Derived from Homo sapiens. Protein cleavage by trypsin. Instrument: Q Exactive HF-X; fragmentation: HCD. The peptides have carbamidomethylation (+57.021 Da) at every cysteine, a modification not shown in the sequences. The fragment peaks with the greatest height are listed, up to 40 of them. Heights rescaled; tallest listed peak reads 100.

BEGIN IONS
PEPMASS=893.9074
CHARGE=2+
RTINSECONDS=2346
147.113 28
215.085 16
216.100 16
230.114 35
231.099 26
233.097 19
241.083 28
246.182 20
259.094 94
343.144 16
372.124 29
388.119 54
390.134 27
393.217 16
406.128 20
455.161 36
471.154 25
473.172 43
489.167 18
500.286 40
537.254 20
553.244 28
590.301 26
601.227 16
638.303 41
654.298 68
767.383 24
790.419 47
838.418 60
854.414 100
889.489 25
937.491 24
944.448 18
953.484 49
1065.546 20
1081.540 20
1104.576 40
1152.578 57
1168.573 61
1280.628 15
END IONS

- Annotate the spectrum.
  854.414  y7
259.094  b2
654.298  y5
1168.573  y10
953.484  y8
790.419  y7-CH4SO
473.172  b4-H2O
1104.576  y10-CH4SO
230.114  int(TQ)
372.124  b3-H2O
553.244  y4
241.083  b2-H2O
147.113  y1
390.134  b3
590.301  y5-CH4SO
231.099  a2
889.489  y8-CH4SO
767.383  y6
246.182  y2
1081.540  y9
233.097  int(MT)
215.085  int(MT-H2O)
601.227  b5-H2O
216.100  int(QS)
393.217  y3

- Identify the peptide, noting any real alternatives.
    EEMTQSQVSITCM[Oxidation]VK (prob. 98%)

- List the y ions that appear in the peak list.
  y1, y2, y3, y4, y5, y6, y7, y8, y9 and y10.